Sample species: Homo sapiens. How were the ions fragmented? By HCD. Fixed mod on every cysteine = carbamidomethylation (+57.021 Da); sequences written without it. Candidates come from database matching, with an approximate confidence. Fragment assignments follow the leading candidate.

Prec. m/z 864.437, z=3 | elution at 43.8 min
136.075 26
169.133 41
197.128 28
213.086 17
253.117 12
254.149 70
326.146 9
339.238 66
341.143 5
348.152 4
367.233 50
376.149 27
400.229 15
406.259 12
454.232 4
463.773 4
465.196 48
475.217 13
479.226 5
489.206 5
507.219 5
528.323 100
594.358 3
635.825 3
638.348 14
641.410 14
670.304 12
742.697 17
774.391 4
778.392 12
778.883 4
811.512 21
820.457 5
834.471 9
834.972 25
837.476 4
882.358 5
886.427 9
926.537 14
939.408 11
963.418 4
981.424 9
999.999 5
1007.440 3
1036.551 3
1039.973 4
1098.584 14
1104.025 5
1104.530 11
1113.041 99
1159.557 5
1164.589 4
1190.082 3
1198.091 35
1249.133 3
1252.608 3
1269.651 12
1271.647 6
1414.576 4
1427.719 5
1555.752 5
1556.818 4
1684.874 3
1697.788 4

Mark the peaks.
528.323: y4+, 641.410: y5+ +I, 811.512: y7+ +GL, 406.259: y7++, 926.537: y8+ +D, 463.773: y8++, 1098.584: y10+ +GD, 1269.651: y12+ +GN, 1427.719: y14+ +SA, 778.392: y16++ +GA, 886.427: y18++ +TN[+0.9840], 999.999: y20++ +NL, 1113.041: y22++ +PE, 1198.091: y24++ +GL, 197.128: b2+ +PV, 254.149: b3+ +G, 367.233: b4+ +L, 820.457: b8+, 1164.589: b12+, 1104.025: y22-H2O++, 1104.530: y22-NH3++, 169.133: a2+, 339.238: a4+, 341.143: internal PEN, 454.232: internal LPEN, 670.304: internal PENLTN[+0.9840]

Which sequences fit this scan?
* PVGLPENLTN[+0.9840]GASAGNGDDGLIPQRK | 99%

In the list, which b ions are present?
b2, b3, b4, b8 and b12.